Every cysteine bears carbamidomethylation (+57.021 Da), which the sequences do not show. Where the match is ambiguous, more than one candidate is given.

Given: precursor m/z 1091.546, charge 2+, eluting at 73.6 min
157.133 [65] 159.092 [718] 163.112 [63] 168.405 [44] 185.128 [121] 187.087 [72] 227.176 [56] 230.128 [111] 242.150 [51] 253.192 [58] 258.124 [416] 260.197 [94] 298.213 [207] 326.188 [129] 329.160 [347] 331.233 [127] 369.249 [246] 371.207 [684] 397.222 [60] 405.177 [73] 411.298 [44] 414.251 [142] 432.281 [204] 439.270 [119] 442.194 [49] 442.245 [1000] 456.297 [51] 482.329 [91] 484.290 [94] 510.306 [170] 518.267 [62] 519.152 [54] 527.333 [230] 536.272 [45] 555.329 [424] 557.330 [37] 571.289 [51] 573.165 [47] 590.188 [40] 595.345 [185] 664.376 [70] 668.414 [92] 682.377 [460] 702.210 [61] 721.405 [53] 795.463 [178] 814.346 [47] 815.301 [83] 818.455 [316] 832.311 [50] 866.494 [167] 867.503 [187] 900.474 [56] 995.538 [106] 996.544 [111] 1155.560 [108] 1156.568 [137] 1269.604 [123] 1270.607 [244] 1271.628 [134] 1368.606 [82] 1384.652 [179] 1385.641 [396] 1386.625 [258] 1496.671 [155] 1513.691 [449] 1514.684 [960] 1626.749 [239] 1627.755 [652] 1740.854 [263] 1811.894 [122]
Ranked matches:
1. LAWALIEDN[Deamidated]CEALSYTAIK (0.95)
Explained intensity: 71% | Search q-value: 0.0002 | Measured neutral mass: 2181.077 Da | Residues whose order the peaks leave open: L1-A2, I18-K19
Peak labels:
ion	m/z
a2	157.133
immonium W	159.092
b2	185.128
int LI	227.176
int AW-CO	230.128
int AW	258.124
y2	260.197
int ALI	298.213
int AWA	329.160
y3	331.233
b3	371.207
a4	414.251
y4	432.281
b4	442.245
int WALI	484.290
a5	527.333
b5	555.329
y5	595.345
y6-H2O	664.376
b6	668.414
y6	682.377
y7	795.463
y8	866.494
y9	995.538
y9 13C	996.544
y10	1155.560
y10 13C	1156.568
y11	1270.607
y12-NH3	1368.606
y12	1385.641
y13-H2O	1496.671
y13	1514.684
y14	1627.755
y15	1740.854
y16	1811.894

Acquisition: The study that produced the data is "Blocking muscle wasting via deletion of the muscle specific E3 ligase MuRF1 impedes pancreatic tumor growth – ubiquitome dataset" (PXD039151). Sample from Mus musculus. Sample details: material: tibialis anterior muscle (pooled); extract: diGly (K-ε-GG) ubiquitin remnant peptide enrichment. Proteolytic enzyme: trypsin. Fragmentation: HCD; instrument: Orbitrap Fusion Lumos.